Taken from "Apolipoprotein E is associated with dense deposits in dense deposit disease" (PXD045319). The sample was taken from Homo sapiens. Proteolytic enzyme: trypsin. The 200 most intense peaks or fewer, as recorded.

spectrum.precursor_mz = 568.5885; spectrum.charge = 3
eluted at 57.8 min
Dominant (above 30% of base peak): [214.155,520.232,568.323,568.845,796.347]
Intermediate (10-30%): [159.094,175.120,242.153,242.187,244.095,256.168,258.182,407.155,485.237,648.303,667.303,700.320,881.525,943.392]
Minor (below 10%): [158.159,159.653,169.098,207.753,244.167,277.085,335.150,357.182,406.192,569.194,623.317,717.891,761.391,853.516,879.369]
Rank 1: (cam)-ALDQYLM(ox)EFNAC(cam)R - fair
Precursor neutral mass: 1702.744 Da
Peaks accounted for:
- y1+, 175.120
- y2+, 335.150
- y3+, 406.192
- y4+, 520.232
- y5+, 667.303
- y6+, 796.347
- y7+, 943.392
- b2+, 242.153
- b3+, 357.182
- b4+, 485.237
- b5+, 648.303
- b6+, 761.391
- a2+, 214.155
- DQ internal, 244.095
- M(ox)E internal, 277.085